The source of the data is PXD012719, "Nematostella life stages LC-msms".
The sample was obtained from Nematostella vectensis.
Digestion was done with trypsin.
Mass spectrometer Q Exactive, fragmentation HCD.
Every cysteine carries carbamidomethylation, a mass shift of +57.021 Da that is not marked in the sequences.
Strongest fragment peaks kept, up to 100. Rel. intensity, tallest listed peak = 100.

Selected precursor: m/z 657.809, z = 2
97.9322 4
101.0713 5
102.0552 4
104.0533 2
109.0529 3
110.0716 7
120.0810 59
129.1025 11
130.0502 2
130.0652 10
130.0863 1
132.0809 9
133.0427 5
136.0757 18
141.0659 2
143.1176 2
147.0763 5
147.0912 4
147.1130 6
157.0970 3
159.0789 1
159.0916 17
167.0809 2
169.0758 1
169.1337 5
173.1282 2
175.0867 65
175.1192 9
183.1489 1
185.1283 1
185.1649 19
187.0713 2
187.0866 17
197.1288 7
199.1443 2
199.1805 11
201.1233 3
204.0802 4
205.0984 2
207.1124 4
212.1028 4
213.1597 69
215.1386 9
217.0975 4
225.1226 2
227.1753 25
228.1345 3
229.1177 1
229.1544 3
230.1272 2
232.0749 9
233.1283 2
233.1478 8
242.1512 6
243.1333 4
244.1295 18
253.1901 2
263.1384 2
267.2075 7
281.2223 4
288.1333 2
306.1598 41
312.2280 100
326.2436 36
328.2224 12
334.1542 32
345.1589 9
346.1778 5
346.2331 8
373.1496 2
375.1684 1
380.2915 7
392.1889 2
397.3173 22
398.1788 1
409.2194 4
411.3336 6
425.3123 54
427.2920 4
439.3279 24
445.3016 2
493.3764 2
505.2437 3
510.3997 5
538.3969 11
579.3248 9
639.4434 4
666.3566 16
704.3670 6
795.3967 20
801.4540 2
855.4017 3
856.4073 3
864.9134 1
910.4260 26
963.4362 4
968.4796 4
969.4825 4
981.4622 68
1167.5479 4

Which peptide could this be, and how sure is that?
{"FWADESGLSFR": "99%"}

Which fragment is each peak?
102.06 -> immonium E, 120.08 -> immonium F, 159.09 -> immonium W, 175.12 -> y1, 306.16 -> a2, 334.15 -> b2, 373.15 -> int WAD, 392.19 -> y3-NH3, 409.22 -> y3, 579.32 -> y5, 666.36 -> y6, 795.40 -> y7, 910.43 -> y8, 981.46 -> y9, 1167.55 -> y10

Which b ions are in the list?
b2.

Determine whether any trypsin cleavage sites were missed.
None present.

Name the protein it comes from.
Peptidase metallopeptidase domain-containing protein (NEMVEDRAFT_v1g88668, A7RPC7), residues 80 to 90.

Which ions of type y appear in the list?
y1, y3, y5, y6, y7, y8, y9 and y10.